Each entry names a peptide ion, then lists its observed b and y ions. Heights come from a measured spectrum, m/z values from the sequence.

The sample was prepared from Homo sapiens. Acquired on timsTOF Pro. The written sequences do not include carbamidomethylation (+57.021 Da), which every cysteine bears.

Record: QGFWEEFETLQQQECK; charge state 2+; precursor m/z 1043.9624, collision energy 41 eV
307.14 999 y2
333.16 551 b3
436.19 983 y3
519.24 724 b4
564.24 810 y4
692.30 574 y5
777.32 291 b6
820.36 913 y6
933.45 944 y7
1034.49 637 y8
1163.54 260 y9
1310.60 330 y10
1395.62 330 b11
1568.69 527 y12

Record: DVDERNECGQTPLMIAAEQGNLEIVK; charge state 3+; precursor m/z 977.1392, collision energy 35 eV
488.31 450 y4
715.43 534 y6
757.83 618 b13^2
772.46 359 y7
823.35 938 b14^2
879.89 610 b15^2
915.41 762 b16^2
1029.56 999 y9
1100.59 183 y10
1221.55 435 b22^2
1284.72 374 y12
1304.52 610 b11

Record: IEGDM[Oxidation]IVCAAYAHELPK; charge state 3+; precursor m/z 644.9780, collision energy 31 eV
243.13 645 b2
244.17 551 y2
300.16 334 b3
312.18 606 y5^2
357.25 342 y3
415.18 850 b4
429.23 366 y7^2
464.75 503 y8^2
486.29 602 y4
500.27 492 y9^2
562.22 405 b5
580.28 625 y10^2
623.35 500 y5
629.82 346 y11^2
675.30 413 b6
686.36 354 y12^2
694.39 999 y6
724.32 224 b13^2
759.88 401 y13^2
774.37 256 b7
817.39 362 y14^2
845.90 448 y15^2
857.45 507 y7
910.42 551 y16^2
928.49 551 y8
934.40 75 b8
999.53 488 y9
1005.44 126 b9
1159.56 539 y10
1258.62 177 y11

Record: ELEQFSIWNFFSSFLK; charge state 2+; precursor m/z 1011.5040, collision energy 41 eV
372.18 824 b3
500.24 649 b4
581.33 554 y5
647.30 999 b5
728.40 744 y6
734.34 306 b6
847.42 394 b7
875.47 919 y7
989.51 394 y8
1033.50 503 b8
1175.59 460 y9
1288.67 408 y10
1375.70 394 y11
1650.83 642 y13

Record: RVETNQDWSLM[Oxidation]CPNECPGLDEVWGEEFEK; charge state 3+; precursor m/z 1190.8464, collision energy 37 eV
385.22 704 b3
423.22 673 y3
728.37 810 b6
738.33 904 y6
843.40 999 b7
924.41 473 y7
1017.94 757 y17^2
1018.92 673 b16^2
1029.47 589 b8
1097.96 704 y18^2
1228.02 95 y20^2
1267.55 347 y10
1271.53 568 y21^2
1364.57 494 y22^2
1376.63 116 b11

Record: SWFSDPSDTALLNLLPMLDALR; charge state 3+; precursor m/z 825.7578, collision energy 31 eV
464.77 999 y8^2
474.27 251 y4
508.22 412 b4
623.25 202 b5
815.44 40 y7
927.01 394 y17^2
928.53 202 y8

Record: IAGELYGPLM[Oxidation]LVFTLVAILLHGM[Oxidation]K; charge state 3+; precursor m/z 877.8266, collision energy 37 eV
371.19 673 b4
484.28 680 b5
499.30 999 y9^2
601.31 269 y5
647.34 531 b6
704.36 517 b7
714.40 227 y6
827.48 220 y7
898.52 425 y8
964.56 978 y17^2
993.07 708 y18^2
1074.60 227 y19^2
1131.14 446 y20^2
1174.62 652 b11

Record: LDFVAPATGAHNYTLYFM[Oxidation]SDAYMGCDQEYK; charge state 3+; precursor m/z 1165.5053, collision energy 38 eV
475.26 453 b4
546.29 527 b5
682.30 592 y5
880.83 999 y14^2
899.36 500 y7
1058.50 823 b19^2
1193.46 916 y9